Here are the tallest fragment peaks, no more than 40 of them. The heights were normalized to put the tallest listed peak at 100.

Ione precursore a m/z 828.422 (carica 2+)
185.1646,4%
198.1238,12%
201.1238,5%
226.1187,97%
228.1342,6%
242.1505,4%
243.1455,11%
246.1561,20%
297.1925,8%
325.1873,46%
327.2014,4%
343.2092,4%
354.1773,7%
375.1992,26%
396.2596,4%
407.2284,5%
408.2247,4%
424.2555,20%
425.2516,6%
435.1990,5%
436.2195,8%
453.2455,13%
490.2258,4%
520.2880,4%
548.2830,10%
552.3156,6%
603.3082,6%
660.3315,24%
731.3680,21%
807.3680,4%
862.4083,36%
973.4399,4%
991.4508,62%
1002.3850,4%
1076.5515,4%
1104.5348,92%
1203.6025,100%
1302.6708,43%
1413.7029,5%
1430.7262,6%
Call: GAPQVVIEMAGLDEAR (almost certain, 99%)
Mods: none
Elemental formula: C70H118N20O24S
Monoisotopic mass: 1654.8349 Da
Share of listed intensity explained: 90%
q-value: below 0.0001
Protein: Proton transporting ATPase, E1-E2 family (CT1683, Q8KBU9)
Protein's organism: Chlorobaculum tepidum
Measured neutral mass: 1654.829 Da
Residues the ladder does not order: G1-P3, A15-R16
Assigned peaks:
198.12 → a3+
226.12 → b3+
228.13 → internal-QV
242.15 → internal-AGL
246.16 → y2+
325.19 → internal-PQV
327.20 → internal-QVV
354.18 → b4+
375.20 → y3+
424.26 → internal-PQVV
425.25 → a5+
436.22 → b5-NH3+
453.25 → b5+
490.23 → y4+
552.32 → b6+
603.31 → y5+
660.33 → y6+
731.37 → y7+
862.41 → y8+
973.44 → y9-H2O+
991.45 → y9+
1104.53 → y10+
1203.60 → y11+
1302.67 → y12+
1413.70 → y13-NH3+
1430.73 → y13+

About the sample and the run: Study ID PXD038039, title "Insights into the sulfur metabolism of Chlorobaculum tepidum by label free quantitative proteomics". The sample was prepared from Chlorobaculum tepidum TLS. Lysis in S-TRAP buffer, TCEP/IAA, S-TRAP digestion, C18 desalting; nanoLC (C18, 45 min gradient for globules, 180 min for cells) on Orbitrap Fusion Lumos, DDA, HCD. Recorded for this sample: material: whole cell lysate; time: 20 hours post incubation. Protein cleavage by trypsin. The data were collected using HCD fragmentation.